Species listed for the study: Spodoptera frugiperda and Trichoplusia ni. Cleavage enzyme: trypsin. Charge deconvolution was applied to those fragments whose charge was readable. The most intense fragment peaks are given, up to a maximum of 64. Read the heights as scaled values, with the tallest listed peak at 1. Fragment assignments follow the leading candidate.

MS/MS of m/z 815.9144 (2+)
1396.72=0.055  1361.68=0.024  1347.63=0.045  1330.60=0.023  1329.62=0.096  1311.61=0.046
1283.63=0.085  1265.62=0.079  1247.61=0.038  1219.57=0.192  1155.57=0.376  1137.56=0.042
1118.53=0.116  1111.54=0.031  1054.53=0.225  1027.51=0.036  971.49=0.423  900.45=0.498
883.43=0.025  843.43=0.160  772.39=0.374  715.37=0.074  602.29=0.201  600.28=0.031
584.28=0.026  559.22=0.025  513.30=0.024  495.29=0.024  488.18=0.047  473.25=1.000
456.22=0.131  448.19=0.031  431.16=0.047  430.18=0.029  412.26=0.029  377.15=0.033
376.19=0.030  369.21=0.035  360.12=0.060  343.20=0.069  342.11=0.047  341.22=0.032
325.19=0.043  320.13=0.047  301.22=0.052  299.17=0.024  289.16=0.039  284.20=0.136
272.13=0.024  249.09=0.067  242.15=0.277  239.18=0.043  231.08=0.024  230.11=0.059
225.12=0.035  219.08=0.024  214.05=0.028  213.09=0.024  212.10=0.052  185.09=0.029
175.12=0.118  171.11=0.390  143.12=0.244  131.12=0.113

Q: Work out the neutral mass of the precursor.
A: 1629.814 Da, i.e. (m/z − 1.00728) × 2.

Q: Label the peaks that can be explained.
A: 175.12 (y1); 289.16 (y2); 376.19 (y3); 473.25 (y4); 602.29 (y5); 715.37 (y6); 772.39 (y7); 843.43 (y8); 900.45 (y9); 971.49 (y10); 1118.53 (y11); 1219.57 (y12); 1347.63 (y13); 171.11 (b2); 284.20 (b3); 412.26 (b4); 513.30 (b5); 272.13 (y2-NH3); 456.22 (y4-NH3); 584.28 (y5-H2O); 883.43 (y9-NH3); 1054.53 (y11-CH4SO); 1155.57 (y12-CH4SO); 1283.63 (y13-CH4SO); 1329.62 (y13-H2O); 1330.60 (y13-NH3); 1396.72 (y14-CH4SO); 495.29 (b5-H2O); 143.12 (a2); 185.09 (int(PS)); 212.10 (int(QT-H2O)); 219.08 (int(M[Oxidation]A)); 230.11 (int(QT)); 231.08 (int(TM[Oxidation]-H2O)); 242.15 (int(LQ)); 249.09 (int(TM[Oxidation])); 299.17 (int(GAGL)); 320.13 (int(TM[Oxidation]A)); 325.19 (int(LQT-H2O)); 341.22 (int(VLQ)); 343.20 (int(LQT)); 377.15 (int(QTM[Oxidation])); 448.19 (int(QTM[Oxidation]A))

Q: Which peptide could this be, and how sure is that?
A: AVLQTM[Oxidation]AGAGLEPSNR, 99%

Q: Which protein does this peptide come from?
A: SFRICE_009650 (SFRICE_009650, A0A2H1WV81, Spodoptera frugiperda), residues 229 to 244; number of other genes with the same peptide: 1.

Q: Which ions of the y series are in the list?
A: y1, y2, y3, y4, y5, y6, y7, y8, y9, y10, y11, y12 and y13.

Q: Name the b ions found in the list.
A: b2, b3, b4 and b5.